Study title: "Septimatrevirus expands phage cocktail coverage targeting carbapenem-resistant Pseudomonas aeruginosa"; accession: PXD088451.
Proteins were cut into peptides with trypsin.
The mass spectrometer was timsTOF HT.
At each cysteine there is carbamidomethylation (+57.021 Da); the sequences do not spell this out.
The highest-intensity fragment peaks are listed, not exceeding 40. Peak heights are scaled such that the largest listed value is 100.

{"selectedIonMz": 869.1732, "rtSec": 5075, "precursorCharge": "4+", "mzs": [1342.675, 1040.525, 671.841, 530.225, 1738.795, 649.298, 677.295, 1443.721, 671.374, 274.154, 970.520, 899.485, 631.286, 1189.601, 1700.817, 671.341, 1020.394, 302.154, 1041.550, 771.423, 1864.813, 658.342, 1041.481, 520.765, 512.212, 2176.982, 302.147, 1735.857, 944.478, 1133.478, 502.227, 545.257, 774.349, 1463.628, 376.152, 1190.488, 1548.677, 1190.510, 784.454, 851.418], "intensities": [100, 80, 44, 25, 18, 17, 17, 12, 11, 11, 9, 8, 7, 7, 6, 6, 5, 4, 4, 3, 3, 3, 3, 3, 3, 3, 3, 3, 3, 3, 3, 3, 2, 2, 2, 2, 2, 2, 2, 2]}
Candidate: SADPQDM[Oxidation]STALGWSTSNVVNVAGQAADLPDAAVAK (fairly confident)
Mods: oxidation on M7; Theoretical neutral mass: 3472.6416 Da; Error: +6.3 ppm; Bond coverage: 11 of 34; Neutral mass: 3472.664 Da
Marked peaks: 1040.525 (y22-H2O++), 671.374 (y7), 970.520 (y10), 899.485 (y9), 1020.394 (b10), 1041.550 (y11), 1864.813 (b18), 2176.982 (b21), 1133.478 (b11), 1463.628 (b14), 1190.510 (b12), 784.454 (y8)